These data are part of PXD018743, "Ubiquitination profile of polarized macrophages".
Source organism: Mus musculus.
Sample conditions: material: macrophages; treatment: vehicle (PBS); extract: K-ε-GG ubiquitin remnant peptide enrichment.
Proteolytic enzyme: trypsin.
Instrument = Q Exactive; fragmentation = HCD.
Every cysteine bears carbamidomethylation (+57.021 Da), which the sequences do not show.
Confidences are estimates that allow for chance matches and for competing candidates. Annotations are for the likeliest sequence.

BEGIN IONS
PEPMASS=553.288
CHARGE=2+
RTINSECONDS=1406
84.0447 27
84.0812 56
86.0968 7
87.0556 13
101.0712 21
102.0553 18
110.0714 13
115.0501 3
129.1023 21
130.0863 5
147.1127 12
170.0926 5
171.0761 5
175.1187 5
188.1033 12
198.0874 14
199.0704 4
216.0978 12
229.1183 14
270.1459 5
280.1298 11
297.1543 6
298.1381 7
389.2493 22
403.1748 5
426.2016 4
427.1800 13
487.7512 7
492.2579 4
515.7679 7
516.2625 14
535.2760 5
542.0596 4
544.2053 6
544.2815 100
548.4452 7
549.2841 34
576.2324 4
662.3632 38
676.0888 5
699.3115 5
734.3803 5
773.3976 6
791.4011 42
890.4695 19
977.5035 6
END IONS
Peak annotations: y1 +K = 147.1127 | y2 +K(gg) = 389.2493 | y3 +C = 549.2841 | y4 +L = 662.3632 | y5 +E = 791.4011 | y6 +V = 890.4695 | y7 +S = 977.5035 | b2 +QS = 216.0978 | y1-H2O = 129.1023 | y1-NH3 = 130.0863 | y5-H2O = 773.3976 | b2-H2O = 198.0874 | b2-NH3 = 199.0704 | b3-H2O = 297.1543 | b3-NH3 = 298.1381 | b4-H2O = 426.2016 | b4-NH3 = 427.1800 | b6-H2O = 699.3115 | a1 = 101.0712 | a2 = 188.1033 | precursor-H2O^2 = 544.2815 | int(VE) = 229.1183 | int(CK(gg)) = 403.1748 | immonium E-H2O = 84.0447 | immonium K-NH3 = 84.0812 | immonium L/I = 86.0968 | immonium E = 102.0553
Match: QSVELCK(gg)K
Probability correct: 0.99
Modifications: a diglycine remnant of ubiquitin on K7
Molecular formula: C45H80N14O16S
Calculated mass: 1104.5597 Da
Share of listed intensity explained: 80%
Cleavages seen: 7 of 7
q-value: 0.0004
Neutral mass: 1104.561 Da
Stretches of unproven order: none